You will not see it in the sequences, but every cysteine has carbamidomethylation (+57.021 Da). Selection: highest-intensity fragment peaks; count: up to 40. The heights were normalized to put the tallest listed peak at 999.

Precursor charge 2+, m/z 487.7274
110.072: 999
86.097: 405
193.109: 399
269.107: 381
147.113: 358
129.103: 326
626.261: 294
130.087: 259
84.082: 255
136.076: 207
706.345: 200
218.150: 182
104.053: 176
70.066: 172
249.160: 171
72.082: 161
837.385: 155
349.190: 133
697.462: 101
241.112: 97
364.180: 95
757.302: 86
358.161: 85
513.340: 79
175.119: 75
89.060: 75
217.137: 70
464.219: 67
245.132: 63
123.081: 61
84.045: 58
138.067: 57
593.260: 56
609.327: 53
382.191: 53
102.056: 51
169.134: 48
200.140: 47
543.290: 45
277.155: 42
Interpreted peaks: 147.113 [y1 +K], 218.150 [y2 +A], 349.190 [y3 +M], 464.219 [y4 +D], 593.260 [y5 +E], 706.345 [y6 +L], 837.385 [y7 +M], 269.107 [b2 +HM], 382.191 [b3 +L], 626.261 [b5 +ED], 757.302 [b6 +M], 129.103 [y1-H2O], 130.087 [y1-NH3], 200.140 [y2-H2O], 364.180 [b3-H2O], 241.112 [a2], 217.137 [int ML-CO], 245.132 [int ML], 358.161 [int LED], 84.045 [imm E-H2O], 84.082 [imm K-NH3], 86.097 [imm L/I], 102.056 [imm E], 104.053 [imm M], 110.072 [imm H]
Plausible peptides:
#1 HMLEDMAK - high
Modified residues: none | Molecular formula: C40H67N11O13S2 | Precursor mass error: +4.2 ppm | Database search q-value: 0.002 | Species: Candidatus Nitrospira | Observed mass: 973.440 Da

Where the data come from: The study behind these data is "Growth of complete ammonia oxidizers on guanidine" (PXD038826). This sample is of Candidatus Nitrospira inopinata origin. Digestion enzyme: trypsin. For these measurements the instrument was Q Exactive HF and fragmentation was done by HCD.